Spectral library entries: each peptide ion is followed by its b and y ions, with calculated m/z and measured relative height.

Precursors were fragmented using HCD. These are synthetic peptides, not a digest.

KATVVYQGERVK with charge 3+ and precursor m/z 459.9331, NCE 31
• 147.113 ... 24.0 <y1>
• 200.139 ... 8.0 <b2>
• 201.645 ... 2.0 <y3++>
• 246.181 ... 3.0 <y2>
• 294.677 ... 8.0 <y5++>
• 301.187 ... 6.0 <b3>
• 358.706 ... 6.0 <y6++>
• 400.255 ... 25.0 <b4>
• 402.282 ... 5.0 <y3>
• 440.238 ... 17.0 <y7++>
• 489.772 ... 14.0 <y8++>
• 499.324 ... 52.0 <b5>
• 531.325 ... 9.0 <y4>
• 566.809 ... 5.0 <b10++>
• 588.346 ... 100.0 <y5>
• 589.830 ... 24.0 <y10++>
• 616.343 ... 7.0 <b11++>
• 625.349 ... 52.0 <y11++>
• 662.387 ... 17.0 <b6>
• 716.405 ... 43.0 <y6>
• 879.468 ... 29.0 <y7>
• 978.537 ... 12.0 <y8>
• 1077.605 ... 2.0 <y9>

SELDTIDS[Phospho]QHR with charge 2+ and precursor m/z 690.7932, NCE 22
• 175.119 ... 12.0 <y1>
• 217.082 ... 62.0 <b2>
• 312.178 ... 7.0 <y2>
• 330.166 ... 31.0 <b3>
• 440.236 ... 9.0 <y3>
• 445.193 ... 31.0 <b4>
• 468.700 ... 11.0 <y7++>
• 526.214 ... 26.0 <y8++>
• 546.241 ... 26.0 <b5>
• 582.756 ... 100.0 <y9++>
• 607.235 ... 23.0 <y4>
• 659.325 ... 25.0 <b6>
• 722.262 ... 47.0 <y5>
• 774.352 ... 12.0 <b7>
• 835.346 ... 32.0 <y6>
• 936.393 ... 44.0 <y7>
• 1051.420 ... 43.0 <y8>
• 1164.505 ... 20.0 <y9>
• 1206.467 ... 9.0 <b10>

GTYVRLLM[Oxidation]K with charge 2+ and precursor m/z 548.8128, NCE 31
• 147.113 ... 49.0 <y1>
• 159.076 ... 25.0 <b2>
• 294.148 ... 51.0 <y2>
• 322.140 ... 11.0 <b3>
• 388.247 ... 23.0 <y6++>
• 407.232 ... 13.0 <y3>
• 469.778 ... 44.0 <y7++>
• 475.760 ... 5.0 <b8++>
• 520.316 ... 26.0 <y4>
• 577.309 ... 28.0 <b5>
• 676.417 ... 21.0 <y5>
• 690.393 ... 31.0 <b6>
• 775.486 ... 70.0 <y6>
• 803.477 ... 100.0 <b7>
• 938.549 ... 51.0 <y7>
• 950.513 ... 47.0 <b8>

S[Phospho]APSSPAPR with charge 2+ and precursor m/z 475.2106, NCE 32
• 175.119 ... 2.0 <y1>
• 220.634 ... 3.0 <y4++>
• 264.150 ... 2.0 <y5++>
• 272.172 ... 4.0 <y2>
• 343.209 ... 2.0 <y3>
• 356.193 ... 100.0 <y7++>
• 391.711 ... 1.0 <y8++>
• 440.262 ... 42.0 <y4>
• 527.294 ... 32.0 <y5>
• 614.326 ... 85.0 <y6>
• 711.378 ... 43.0 <y7>
• 782.416 ... 2.0 <y8>

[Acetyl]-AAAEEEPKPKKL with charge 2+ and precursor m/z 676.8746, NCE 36
• 185.092 ... 100.0 <b2>
• 256.129 ... 59.0 <b3>
• 260.197 ... 38.0 <y2>
• 355.750 ... 3.0 <y6++>
• 385.172 ... 21.0 <b4>
• 388.292 ... 7.0 <y3>
• 484.792 ... 1.0 <y8++>
• 485.345 ... 50.0 <y4>
• 514.214 ... 5.0 <b5>
• 549.314 ... 2.0 <y9++>
• 584.832 ... 3.0 <y10++>
• 611.327 ... 2.0 <b11++>
• 613.440 ... 5.0 <y5>
• 620.351 ... 3.0 <y11++>
• 710.492 ... 30.0 <y6>
• 839.535 ... 4.0 <y7>
• 968.578 ... 9.0 <y8>
• 1093.552 ... 2.0 <b10>
• 1097.620 ... 10.0 <y9>
• 1168.657 ... 6.0 <y10>
• 1239.694 ... 2.0 <y11>